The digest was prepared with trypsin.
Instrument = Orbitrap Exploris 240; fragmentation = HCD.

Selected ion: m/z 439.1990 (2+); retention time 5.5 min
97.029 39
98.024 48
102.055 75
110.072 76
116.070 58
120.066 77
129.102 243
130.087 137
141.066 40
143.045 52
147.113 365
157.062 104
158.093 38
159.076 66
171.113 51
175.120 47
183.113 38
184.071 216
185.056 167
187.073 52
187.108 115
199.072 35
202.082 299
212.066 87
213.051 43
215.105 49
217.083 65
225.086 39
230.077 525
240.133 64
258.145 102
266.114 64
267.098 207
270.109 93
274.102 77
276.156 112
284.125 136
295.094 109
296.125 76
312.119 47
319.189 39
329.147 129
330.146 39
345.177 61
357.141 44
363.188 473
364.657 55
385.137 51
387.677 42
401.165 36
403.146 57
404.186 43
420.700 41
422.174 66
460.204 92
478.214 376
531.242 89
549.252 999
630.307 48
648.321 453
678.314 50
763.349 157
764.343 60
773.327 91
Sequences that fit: {"NDVADSEK": "99%"}
PTMs: none | Formula: C34H56N10O17 | Calculated monoisotopic mass: 876.3825 Da | Intensity explained: 70% | Observed mass: 876.383 Da
Matched peaks:
| m/z | ion |
|---|---|
| 102.055 | E immonium |
| 129.102 | y1-H2O |
| 130.087 | y1-NH3 |
| 147.113 | y1 |
| 159.076 | int AD-CO |
| 171.113 | int VA |
| 187.073 | int AD |
| 187.108 | int DV-CO |
| 199.072 | int SE-H2O |
| 202.082 | a2 |
| 212.066 | b2-H2O |
| 213.051 | b2-NH3 |
| 215.105 | int DV |
| 217.083 | int SE |
| 230.077 | b2 |
| 258.145 | y2-H2O |
| 274.102 | int ADS |
| 276.156 | y2 |
| 312.119 | b3-NH3 |
| 329.147 | b3 |
| 345.177 | y3-H2O |
| 363.188 | y3 |
| 401.165 | int DVAD |
| 403.146 | int ADSE |
| 460.204 | y4-H2O |
| 478.214 | y4 |
| 531.242 | y5-H2O |
| 549.252 | y5 |
| 630.307 | y6-H2O |
| 648.321 | y6 |
| 763.349 | y7 |